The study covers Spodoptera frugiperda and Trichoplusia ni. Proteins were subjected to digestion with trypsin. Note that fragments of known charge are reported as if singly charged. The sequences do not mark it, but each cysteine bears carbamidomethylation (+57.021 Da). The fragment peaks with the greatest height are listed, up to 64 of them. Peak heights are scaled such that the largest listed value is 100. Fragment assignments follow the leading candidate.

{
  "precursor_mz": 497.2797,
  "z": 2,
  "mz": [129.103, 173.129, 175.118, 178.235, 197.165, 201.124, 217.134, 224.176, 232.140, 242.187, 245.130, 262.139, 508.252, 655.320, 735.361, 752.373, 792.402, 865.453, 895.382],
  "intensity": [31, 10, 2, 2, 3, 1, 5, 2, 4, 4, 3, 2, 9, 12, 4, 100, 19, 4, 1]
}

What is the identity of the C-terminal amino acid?
Arginine, i.e. R.

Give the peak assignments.
175.118  y1
217.134  internal PF-CO
224.176  b2-H2O
232.140  y2
242.187  b2
245.130  internal PF
508.252  y4
655.320  y5
752.373  y6
865.453  y7

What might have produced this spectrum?
KIPFFEGR (very strong)

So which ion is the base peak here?
m/z 752.373 represents y6, namely the last 6 residues (PFFEGR), charge 1+.